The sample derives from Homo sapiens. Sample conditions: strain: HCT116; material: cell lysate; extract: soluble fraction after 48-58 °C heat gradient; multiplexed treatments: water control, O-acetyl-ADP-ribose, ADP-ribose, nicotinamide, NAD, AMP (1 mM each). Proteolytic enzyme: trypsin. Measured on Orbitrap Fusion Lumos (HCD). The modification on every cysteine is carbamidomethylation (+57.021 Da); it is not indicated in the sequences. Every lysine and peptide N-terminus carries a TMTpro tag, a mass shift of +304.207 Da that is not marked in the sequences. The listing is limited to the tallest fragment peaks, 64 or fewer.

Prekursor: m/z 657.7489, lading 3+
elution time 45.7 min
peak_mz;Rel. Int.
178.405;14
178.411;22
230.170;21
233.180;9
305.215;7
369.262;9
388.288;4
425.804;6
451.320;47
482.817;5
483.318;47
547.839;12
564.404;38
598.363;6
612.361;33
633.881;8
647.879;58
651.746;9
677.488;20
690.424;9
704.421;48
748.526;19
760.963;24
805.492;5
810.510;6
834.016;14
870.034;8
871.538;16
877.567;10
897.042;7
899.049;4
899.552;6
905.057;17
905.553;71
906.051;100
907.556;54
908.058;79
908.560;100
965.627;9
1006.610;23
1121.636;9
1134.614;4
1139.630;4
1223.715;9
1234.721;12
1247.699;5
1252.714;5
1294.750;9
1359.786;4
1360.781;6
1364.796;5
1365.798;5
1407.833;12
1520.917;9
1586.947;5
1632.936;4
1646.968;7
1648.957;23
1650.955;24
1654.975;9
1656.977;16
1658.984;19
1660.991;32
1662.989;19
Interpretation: KLDEEALLK
Reliability: 99%
Alternative assignments: none in contention
Calculated monoisotopic mass: 1970.2234 Da; Error: +0.8 ppm; Bonds covered: 8 of 8; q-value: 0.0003; Source protein: U4/U6.U5 tri-snRNP-associated protein 1 (SART1, O43290); Position in protein: 749-757; Observed mass: 1970.225 Da; Order not fixed by the main ion series: none
Annotated peaks:
305.215 cleaved tag
369.262 b1++
425.804 b2++
451.320 y1+
483.318 b3++
547.839 b4++
564.404 y2+
612.361 b5++
647.879 b6++
651.746 precursor-H2O+++
677.488 y3+
704.421 b7++
748.526 y4+
760.963 b8++
877.567 y5+
965.627 b3+
1006.610 y6+
1121.636 y7+
1223.715 b5+
1234.721 y8+
1294.750 b6+
1407.833 b7+
1520.917 b8+